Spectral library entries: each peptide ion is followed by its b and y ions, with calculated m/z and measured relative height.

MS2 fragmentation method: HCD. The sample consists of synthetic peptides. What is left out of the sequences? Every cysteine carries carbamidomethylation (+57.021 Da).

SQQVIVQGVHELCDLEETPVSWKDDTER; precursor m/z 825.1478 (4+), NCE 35
175.119|29 [y1], 216.098|99 [b2], 304.162|4 [y2], 344.156|58 [b3], 382.183|5 [y6^2]
405.209|51 [y3], 443.225|19 [b4], 475.222|3 [y7^2], 518.738|20 [y8^2], 520.236|43 [y4]
556.309|4 [b5], 568.273|8 [y9^2], 616.799|43 [y10^2], 635.263|37 [y5], 667.323|12 [y11^2]
731.844|2 [y12^2], 763.358|40 [y6], 796.365|2 [y13^2], 852.907|2 [y14^2], 853.930|2 [b15^2]
910.421|2 [y15^2], 949.437|34 [y7], 1036.469|72 [y8], 1135.538|17 [y9], 1180.029|5 [y19^2]
1232.591|100 [y10], 1333.638|15 [y11], 1462.681|9 [y12], 1591.724|6 [y13], 1704.807|3 [y14]
1979.865|2 [y16]

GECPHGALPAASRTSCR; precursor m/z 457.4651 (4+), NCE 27
175.119|3 [y1], 187.071|15 [b2], 335.835|38 [y9^3], 347.102|3 [b3], 383.685|1 [y6^2]
411.682|2 [b8^2], 419.203|8 [y7^2], 435.544|1 [b13^3], 454.722|20 [y8^2], 461.902|100 [y13^3]
494.253|17 [y14^3], 495.727|1 [b10^2], 503.248|87 [y9^2], 547.596|61 [y15^3], 559.790|4 [y10^2]
590.611|2 [y16^3], 595.309|4 [y11^2], 623.820|31 [y12^2], 692.349|14 [y13^2], 709.272|6 [b7]
822.356|8 [b8]

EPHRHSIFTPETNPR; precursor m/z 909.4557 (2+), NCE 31
175.119|4 [y1], 227.103|1 [b2], 272.172|12 [y2], 364.162|2 [b3], 386.215|2 [y3]
487.262|20 [y4], 520.263|6 [b4], 657.322|4 [b5], 666.328|1 [b11^2], 713.358|8 [y6]
727.879|8 [y12^2], 773.873|2 [b13^2], 796.408|13 [y13^2], 814.405|6 [y7], 822.400|1 [b14^2]
844.934|100 [y14^2], 857.438|2 [b7], 961.474|6 [y8], 1004.506|2 [b8], 1074.558|3 [y9]
1161.590|6 [y10], 1298.649|11 [y11], 1331.649|6 [b11], 1546.740|2 [b13]

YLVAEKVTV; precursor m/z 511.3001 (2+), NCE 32
118.086|12 [y1], 219.134|15 [y2], 277.155|100 [b2], 376.223|8 [b3], 446.297|19 [y4]
575.340|20 [y5], 646.377|47 [y6], 704.398|3 [b6], 745.445|50 [y7], 803.466|7 [b7]
858.529|4 [y8], 904.514|4 [b8]

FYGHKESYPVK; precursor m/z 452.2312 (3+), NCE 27
147.113|23 [y1], 246.181|3 [y2], 311.139|6 [b2], 343.234|13 [y3], 381.682|4 [b6^2]
425.737|5 [y7^2], 494.267|14 [y8^2], 506.730|6 [b8^2], 522.777|100 [y9^2], 604.309|86 [y10^2]
722.372|10 [y6], 850.467|11 [y7]

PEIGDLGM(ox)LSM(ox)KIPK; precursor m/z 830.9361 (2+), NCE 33
147.113|11 [y1], 227.103|66 [b2], 244.166|100 [y2], 340.187|16 [b3], 357.250|6 [y3]
397.208|4 [b4], 485.345|3 [y4], 512.235|25 [b5], 625.319|7 [b6], 661.346|4 [y12^2]
682.341|4 [b7], 709.357|8 [b13^2], 717.888|10 [y13^2], 719.412|5 [y6], 782.410|4 [y14^2]
829.376|5 [b8], 832.496|3 [y7], 942.460|4 [b9], 1036.553|10 [y9], 1149.637|5 [y10]
1264.664|3 [y11], 1304.622|9 [b12], 1321.685|9 [y12], 1417.707|13 [b13], 1434.770|5 [y13]

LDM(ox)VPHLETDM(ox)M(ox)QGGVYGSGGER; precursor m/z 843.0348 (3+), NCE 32
175.119|7 [y1], 229.118|8 [b2], 376.154|33 [b3], 418.204|6 [y4], 505.237|9 [y5]
562.258|55 [y6], 657.789|9 [b11^2], 709.334|5 [b6], 725.321|100 [y7], 824.390|28 [y8]
881.411|49 [y9], 938.433|79 [y10], 951.460|9 [b8], 1066.491|24 [y11], 1167.535|10 [b10]

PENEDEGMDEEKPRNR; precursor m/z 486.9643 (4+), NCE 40
175.119|17 [y1], 227.103|19 [b2], 271.662|5 [y4^2], 289.162|4 [y2], 335.709|23 [y5^2]
341.146|23 [b3], 348.512|3 [y8^3], 400.230|23 [y6^2], 411.200|2 [y10^3], 464.752|64 [y7^2]
470.188|18 [b4], 522.265|100 [y8^2], 542.316|7 [y4], 585.215|40 [b5], 587.785|26 [y9^2]
616.296|48 [y10^2], 670.411|2 [y5], 680.817|7 [y11^2], 771.279|3 [b7]